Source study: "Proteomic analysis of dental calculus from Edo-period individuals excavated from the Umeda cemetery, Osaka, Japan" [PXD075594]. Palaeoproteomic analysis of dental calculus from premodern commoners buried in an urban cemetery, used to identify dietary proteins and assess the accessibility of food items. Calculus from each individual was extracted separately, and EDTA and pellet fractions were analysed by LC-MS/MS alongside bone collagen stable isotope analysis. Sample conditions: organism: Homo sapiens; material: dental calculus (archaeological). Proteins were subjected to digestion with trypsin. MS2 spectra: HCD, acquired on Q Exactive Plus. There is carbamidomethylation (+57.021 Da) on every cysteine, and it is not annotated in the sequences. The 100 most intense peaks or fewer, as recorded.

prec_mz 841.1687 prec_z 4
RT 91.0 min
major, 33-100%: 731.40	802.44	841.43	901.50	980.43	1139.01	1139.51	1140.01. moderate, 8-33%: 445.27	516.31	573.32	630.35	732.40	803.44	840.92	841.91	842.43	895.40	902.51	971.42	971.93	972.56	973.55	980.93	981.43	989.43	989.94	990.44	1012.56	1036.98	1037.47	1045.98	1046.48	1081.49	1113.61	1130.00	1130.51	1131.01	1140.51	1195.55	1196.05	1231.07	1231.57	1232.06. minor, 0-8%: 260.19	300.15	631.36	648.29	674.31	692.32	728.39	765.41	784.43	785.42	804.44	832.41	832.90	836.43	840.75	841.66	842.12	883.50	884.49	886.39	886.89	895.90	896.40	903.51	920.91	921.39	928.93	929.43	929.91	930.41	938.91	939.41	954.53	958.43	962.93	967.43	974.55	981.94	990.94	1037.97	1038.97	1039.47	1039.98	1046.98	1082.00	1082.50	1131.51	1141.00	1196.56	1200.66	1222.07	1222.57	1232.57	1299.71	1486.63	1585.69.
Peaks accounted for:
y2	260.19
y4	445.27
y5	516.31
y6	630.35
y7	731.40
y8	802.44
y9	901.50
y12	1200.66
b7	692.32
b17^2	895.40
b18^2	938.91
b19^2	989.43
b20^2	1045.98
b21^2	1081.49
b22^2	1139.01
b23^2	1195.55
b24^2	1231.07
y8-H2O	784.43
y8-NH3	785.42
y9-H2O	883.50
y9-NH3	884.49
y10-H2O	954.53
b7-H2O	674.31
b17-H2O^2	886.39
b18-H2O^2	929.91
b19-H2O^2	980.43
b20-H2O^2	1036.98
b22-H2O^2	1130.00
b24-H2O^2	1222.07
int. IAD	300.15
y6 iso1	631.36
y7 iso1	732.40
y8 iso1	803.44
y8 iso2	804.44
b17-H2O^2 iso1	886.89
b17^2 iso1	895.90
b17^2 iso2	896.40
y9 iso1	902.51
y9 iso2	903.51
b18-H2O^2 iso1	930.41
b18^2 iso1	939.41
b19-H2O^2 iso1	980.93
b19-H2O^2 iso2	981.43
b19-H2O^2 iso3	981.94
b19^2 iso1	989.94
b19^2 iso2	990.44
b19^2 iso3	990.94
b20-H2O^2 iso1	1037.47
b20-H2O^2 iso2	1037.97
b20^2 iso1	1046.48
b20^2 iso2	1046.98
b21^2 iso1	1082.00
b21^2 iso2	1082.50
b22-H2O^2 iso1	1130.51
b22-H2O^2 iso2	1131.01
b22-H2O^2 iso3	1131.51
b22^2 iso1	1139.51
b22^2 iso2	1140.01
b22^2 iso3	1140.51
b23^2 iso1	1196.05
b23^2 iso2	1196.56
b24-H2O^2 iso1	1222.57
b24^2 iso1	1231.57
b24^2 iso2	1232.06
b24^2 iso3	1232.57
Candidate peptides:
  EAGYTAVVSHRSGETEDSTIADIAVATNAGQIK: 99%
Modified residues: none; Formula: C141H229N41O54; Calculated mass: 3360.6434 Da; Error: +0.7 ppm; Intensity explained: 77%; Bonds covered: 15 of 32; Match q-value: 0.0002; Order taken from the database: E1-V7, V8-D17, G30-Q31, I32-K33